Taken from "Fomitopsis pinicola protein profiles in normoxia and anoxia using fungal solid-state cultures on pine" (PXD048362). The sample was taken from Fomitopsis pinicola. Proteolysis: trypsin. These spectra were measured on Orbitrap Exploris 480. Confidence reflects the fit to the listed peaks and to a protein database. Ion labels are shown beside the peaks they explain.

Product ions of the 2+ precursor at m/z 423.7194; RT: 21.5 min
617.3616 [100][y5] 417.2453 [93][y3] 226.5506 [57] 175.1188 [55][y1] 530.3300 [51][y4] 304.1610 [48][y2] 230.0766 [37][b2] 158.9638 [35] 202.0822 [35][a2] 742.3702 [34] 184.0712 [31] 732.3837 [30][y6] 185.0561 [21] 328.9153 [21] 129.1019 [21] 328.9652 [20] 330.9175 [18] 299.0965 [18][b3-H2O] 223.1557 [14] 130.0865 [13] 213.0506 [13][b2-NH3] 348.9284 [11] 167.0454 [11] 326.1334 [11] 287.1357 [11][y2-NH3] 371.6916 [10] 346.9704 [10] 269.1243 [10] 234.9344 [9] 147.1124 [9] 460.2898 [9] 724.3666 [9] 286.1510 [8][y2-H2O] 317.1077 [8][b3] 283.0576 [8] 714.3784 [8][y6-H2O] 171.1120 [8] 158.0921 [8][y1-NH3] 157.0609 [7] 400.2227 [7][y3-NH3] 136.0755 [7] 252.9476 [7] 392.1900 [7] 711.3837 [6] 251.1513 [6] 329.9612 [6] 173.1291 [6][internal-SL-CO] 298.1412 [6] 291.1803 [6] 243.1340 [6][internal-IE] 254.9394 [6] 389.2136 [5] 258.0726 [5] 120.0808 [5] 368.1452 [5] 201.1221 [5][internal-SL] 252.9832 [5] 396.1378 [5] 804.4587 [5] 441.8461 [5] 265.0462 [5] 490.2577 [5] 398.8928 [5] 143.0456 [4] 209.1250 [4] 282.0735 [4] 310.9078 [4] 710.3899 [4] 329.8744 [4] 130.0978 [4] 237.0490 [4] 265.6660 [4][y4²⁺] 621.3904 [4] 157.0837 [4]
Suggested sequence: NDSLIER, high
Mods: none | Molecular formula: C34H59N11O14 | Precursor error: -0.1 ppm | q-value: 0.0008 | Residues whose order the peaks leave open: none